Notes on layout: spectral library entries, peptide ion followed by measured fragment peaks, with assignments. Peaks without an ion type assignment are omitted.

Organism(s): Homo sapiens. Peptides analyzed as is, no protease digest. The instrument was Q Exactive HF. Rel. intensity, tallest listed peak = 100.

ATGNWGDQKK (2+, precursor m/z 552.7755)
(84.045 13) <imm(Q-NH3)>, (84.082 16) <imm(K-NH3)>, (87.056 4) <imm(N)>, (129.103 42) <y1-H2O>, (130.086 13) <y1-NH3>, (145.097 35) <a2>, (147.113 18) <y1>, (155.082 9) <b2-H2O>, (159.092 13) <imm(W)>, (173.092 31) <b2>
(212.103 11) <b3-H2O>, (273.120 3) <int(TGN)>, (275.207 3) <y2>, (344.155 9) <b4>, (381.201 5) <y6 2+>, (385.256 3) <y3-H2O>, (386.239 6) <y3-NH3>, (403.265 13) <y3>, (508.746 4) <y9-NH3 2+>, (543.770 15) <precursor-H2O 2+>
(575.315 55) <y5>, (743.381 5) <y6-H2O>, (761.393 60) <y6>, (858.411 7) <y7-NH3>, (875.435 8) <y7>, (915.437 13) <y8-NH3>, (932.459 100) <y8>, (1033.508 49) <y9>
ID confidence: very high

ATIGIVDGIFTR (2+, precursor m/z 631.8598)
(120.081 6) <imm(F)>, (143.118 2) <int(IG-CO)>, (145.098 3) <a2>, (155.081 2) <b2-H2O>, (171.113 3) <int(IG)>, (173.092 6) <b2>, (268.166 11) <b3-H2O>, (272.163 2) <int(TIG)>, (325.187 8) <b4-H2O>, (343.198 20) <b4>
(385.246 2) <int(TIGI)>, (423.237 3) <y3>, (438.271 3) <b5-H2O>, (593.342 40) <y5>, (708.370 44) <y6>, (807.438 100) <y7>, (920.518 22) <y8>, (977.544 96) <y9>, (1090.621 6) <y10>
ID confidence: very high

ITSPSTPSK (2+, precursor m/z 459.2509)
(74.061 6) <imm(T)>, (84.082 12) <imm(K-NH3)>, (86.097 100) <imm(L/I)>, (129.103 13) <y1-H2O>, (147.113 7) <y1>, (157.097 6) <int(SP-CO)>, (161.092 2) <int(TS-CO)>, (171.077 3) <int(TS-H2O)>, (185.092 6) <int(SP)>, (187.145 40) <a2>
(189.087 4) <int(TS)>, (197.129 18) <b2-H2O>, (215.140 23) <b2>, (234.145 2) <y2>, (284.161 7) <b3-H2O>, (299.665 1) <y6-H2O 2+>, (313.188 5) <y3-H2O>, (331.198 36) <y3>, (432.245 7) <y4>, (519.281 8) <y5>
(598.320 2) <y6-H2O>, (616.332 50) <y6>, (685.352 22) <y7-H2O>, (703.364 50) <y7>, (804.410 18) <y8>
ID confidence: very high